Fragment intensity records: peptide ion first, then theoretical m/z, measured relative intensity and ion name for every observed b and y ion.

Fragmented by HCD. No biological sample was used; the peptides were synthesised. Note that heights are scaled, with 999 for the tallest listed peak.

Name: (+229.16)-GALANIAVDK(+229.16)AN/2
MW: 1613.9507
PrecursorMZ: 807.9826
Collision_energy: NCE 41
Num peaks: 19
287.192 230 b_1+
358.229 619 b_2+
471.313 609 b_3+
542.350 509 b_4+
561.356 410 y_3+
656.393 999 b_5+
676.383 180 y_4+
706.437 170 b_10++
741.956 60 b_11++
769.477 509 b_6+
775.451 140 y_5+
840.514 509 b_7+
846.488 200 y_6+
939.582 130 b_8+
959.572 90 y_7+
1054.609 410 b_9+
1073.615 70 y_8+
1144.652 60 y_9+
1257.736 50 y_10+

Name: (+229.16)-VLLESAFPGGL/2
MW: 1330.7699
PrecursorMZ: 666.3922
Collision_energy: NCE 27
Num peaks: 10
189.123 20 y_2+
246.145 20 y_3+
343.198 999 y_4+
442.323 10 b_2+
490.266 60 y_5+
555.407 10 b_3+
684.449 30 b_4+
771.481 30 b_5+
842.518 200 b_6+
989.587 519 b_7+

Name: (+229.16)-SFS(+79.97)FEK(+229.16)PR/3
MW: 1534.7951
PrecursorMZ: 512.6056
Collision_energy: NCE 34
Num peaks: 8
175.119 709 y_1+
272.172 599 y_2+
315.218 999 y_3++
317.202 160 b_1+
379.740 120 y_4++
453.274 729 y_5++
629.430 50 y_3+
681.349 40 b_7++

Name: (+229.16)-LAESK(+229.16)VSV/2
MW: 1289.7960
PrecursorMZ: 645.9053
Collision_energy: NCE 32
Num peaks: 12
205.118 30 y_2+
343.254 699 b_1+
414.291 280 b_2+
494.316 539 b_5++
543.334 380 b_3+
543.850 999 b_6++
587.366 709 b_7++
630.366 60 b_4+
661.445 70 y_4+
748.477 220 y_5+
877.519 120 y_6+
948.556 320 y_7+

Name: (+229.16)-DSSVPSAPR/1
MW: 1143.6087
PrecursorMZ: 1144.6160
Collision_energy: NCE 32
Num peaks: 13
175.119 20 y_1+
272.172 50 y_2+
343.209 30 y_3+
432.229 20 b_2+
519.261 80 b_3+
527.294 140 y_5+
618.330 300 b_4+
626.362 40 y_6+
713.394 40 y_7+
800.426 999 y_8+
802.414 80 b_6+
873.452 180 b_7+
970.504 30 b_8+

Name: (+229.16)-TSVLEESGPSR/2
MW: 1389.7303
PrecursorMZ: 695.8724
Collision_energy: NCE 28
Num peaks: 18
175.119 240 y_1+
331.218 330 b_1+
359.204 80 y_3+
416.225 70 y_4+
418.250 190 b_2+
503.257 999 y_5+
517.318 240 b_3+
630.402 310 b_4+
632.300 500 y_6+
759.445 559 b_5+
761.342 170 y_7+
874.427 170 y_8+
888.488 659 b_6+
973.495 80 y_9+
975.520 160 b_7+
1032.541 160 b_8+
1060.527 260 y_10+
1216.626 120 b_10+

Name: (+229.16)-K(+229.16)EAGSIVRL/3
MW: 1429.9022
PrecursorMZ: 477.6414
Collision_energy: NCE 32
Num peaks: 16
132.102 80 y_1+
288.203 30 y_2+
294.218 150 b_1++
358.739 480 b_2++
387.271 40 y_3+
394.258 190 b_3++
422.768 70 b_4++
466.284 649 b_5++
500.355 30 y_4+
522.826 999 b_6++
572.361 559 b_7++
587.388 30 y_5+
644.409 120 y_6+
715.446 150 y_7+
844.489 60 y_8+
1044.645 10 b_6+

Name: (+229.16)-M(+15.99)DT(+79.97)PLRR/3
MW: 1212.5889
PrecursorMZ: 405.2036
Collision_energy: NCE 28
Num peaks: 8
166.114 20 y_2++
175.119 80 y_1+
222.656 10 y_3++
271.182 999 y_4++
361.689 30 y_5++
377.206 10 b_1+
444.304 20 y_3+
492.233 70 b_2+

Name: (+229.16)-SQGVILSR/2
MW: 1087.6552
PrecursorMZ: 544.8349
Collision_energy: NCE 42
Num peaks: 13
175.119 724 y_1+
262.151 116 y_2+
317.202 174 b_1+
375.235 87 y_3+
445.261 116 b_2+
488.319 72 y_4+
502.282 550 b_3+
587.388 43 y_5+
601.351 999 b_4+
644.409 130 y_6+
714.435 521 b_5+
772.468 72 y_7+
827.519 130 b_6+

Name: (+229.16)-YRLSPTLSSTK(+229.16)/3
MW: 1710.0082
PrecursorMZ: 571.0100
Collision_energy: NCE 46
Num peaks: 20
275.171 488 b_2++
331.713 45 b_3++
375.229 216 b_4++
376.276 999 y_1+
393.234 318 b_1+
423.755 57 b_5++
474.279 284 b_6++
477.323 579 y_2+
530.821 102 b_7++
549.335 204 b_2+
564.355 704 y_3+
574.337 125 b_8++
651.387 988 y_4+
749.451 114 b_4+
764.472 261 y_5+
865.519 125 y_6+
947.551 125 b_6+
962.572 136 y_7+
1049.604 57 y_8+
1335.747 34 b_10+

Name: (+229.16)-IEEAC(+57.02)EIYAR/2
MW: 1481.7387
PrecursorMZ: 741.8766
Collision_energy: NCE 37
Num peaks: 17
175.119 739 y_1+
246.156 120 y_2+
343.254 280 b_1+
409.219 150 y_3+
472.297 270 b_2+
522.303 440 y_4+
601.339 460 b_3+
651.346 140 y_5+
672.377 370 b_4+
811.377 120 y_6+
832.407 400 b_5+
882.414 390 y_7+
961.450 999 b_6+
1011.456 300 y_8+
1074.534 390 b_7+
1140.499 500 y_9+
1237.597 140 b_8+